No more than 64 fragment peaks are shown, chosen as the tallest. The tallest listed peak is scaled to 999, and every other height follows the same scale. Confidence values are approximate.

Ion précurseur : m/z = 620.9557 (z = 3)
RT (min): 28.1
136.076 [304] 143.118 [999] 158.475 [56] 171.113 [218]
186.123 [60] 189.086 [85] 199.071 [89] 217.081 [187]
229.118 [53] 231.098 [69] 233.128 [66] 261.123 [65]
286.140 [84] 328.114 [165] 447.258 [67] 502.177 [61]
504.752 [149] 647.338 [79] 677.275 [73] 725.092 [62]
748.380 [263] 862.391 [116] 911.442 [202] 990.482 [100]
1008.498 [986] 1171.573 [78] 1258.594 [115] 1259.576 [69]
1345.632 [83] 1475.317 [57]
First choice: GIDTESSYPYTAEDGKK
Estimated confidence: 0.99
Alternatives: none
Monoisotopic mass: 1859.8425 Da; Share of listed intensity explained: 88%; Cleavages seen: 10 of 16; Order taken from the database: G1-I2, T4-E5, A12-E13, D14-K17
Fragment annotation: {"Y immonium": 136.076, "a2": 143.118, "b2": 171.113, "int GK": 186.123, "int DT-28": 189.086, "int DT-18": 199.071, "int DT": 217.081, "int ID": 229.118, "int TE": 231.098, "int YP-28": 233.128, "int YP": 261.123, "b3": 286.140, "y4": 447.258, "y9(2+)": 504.752, "y6": 647.338, "int PYTAED": 677.275, "y7": 748.380, "y8": 911.442, "y9-18": 990.482, "y9": 1008.498, "y10": 1171.573, "y11": 1258.594, "y12": 1345.632}

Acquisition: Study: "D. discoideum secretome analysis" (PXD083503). The sample is from Dictyostelium discoideum. The sample: material: culture supernatant (secretome); treatment: starvation; time: 6 h; medium: phosphate buffer-sorbitol with 100 µM CaCl2. The digest was prepared with trypsin. Recorded on Q Exactive.